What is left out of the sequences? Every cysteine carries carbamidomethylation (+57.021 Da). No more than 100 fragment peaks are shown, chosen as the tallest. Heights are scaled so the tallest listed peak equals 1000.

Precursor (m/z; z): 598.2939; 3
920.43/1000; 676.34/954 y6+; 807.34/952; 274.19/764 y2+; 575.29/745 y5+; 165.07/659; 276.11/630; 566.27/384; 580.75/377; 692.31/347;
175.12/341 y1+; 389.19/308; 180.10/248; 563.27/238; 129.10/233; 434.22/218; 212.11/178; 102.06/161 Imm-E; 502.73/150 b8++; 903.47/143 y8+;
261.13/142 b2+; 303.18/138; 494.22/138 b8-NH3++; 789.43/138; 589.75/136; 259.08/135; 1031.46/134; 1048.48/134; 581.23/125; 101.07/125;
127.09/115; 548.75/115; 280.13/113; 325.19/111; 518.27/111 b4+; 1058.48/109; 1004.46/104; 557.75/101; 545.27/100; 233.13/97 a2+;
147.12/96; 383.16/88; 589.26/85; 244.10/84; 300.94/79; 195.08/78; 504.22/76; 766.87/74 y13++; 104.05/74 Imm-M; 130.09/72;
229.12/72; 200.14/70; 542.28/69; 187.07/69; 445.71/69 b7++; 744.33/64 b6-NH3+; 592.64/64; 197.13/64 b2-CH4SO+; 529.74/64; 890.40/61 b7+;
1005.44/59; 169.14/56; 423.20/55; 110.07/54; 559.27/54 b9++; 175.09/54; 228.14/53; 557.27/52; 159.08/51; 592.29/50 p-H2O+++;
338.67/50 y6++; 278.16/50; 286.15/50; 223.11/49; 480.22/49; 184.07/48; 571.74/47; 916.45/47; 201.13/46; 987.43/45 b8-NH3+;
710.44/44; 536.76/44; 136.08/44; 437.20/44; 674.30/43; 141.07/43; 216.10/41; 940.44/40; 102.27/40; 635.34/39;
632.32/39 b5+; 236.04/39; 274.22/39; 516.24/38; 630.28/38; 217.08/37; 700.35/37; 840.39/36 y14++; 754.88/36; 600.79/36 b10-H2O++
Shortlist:
* LM(ox)KENEENLTGEDVR [very strong]
Modifications: oxidation on M2 | Error: +16.1 ppm | Explained intensity: 30% | Backbone bonds with an ion: 10 of 14 | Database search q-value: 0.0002 | Neutral mass: 1791.860 Da | Stretches of unproven order: K3-E4, G11-D13

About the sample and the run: Protein cleavage by trypsin. Recorded with HCD fragmentation (instrument: Q Exactive HF-X).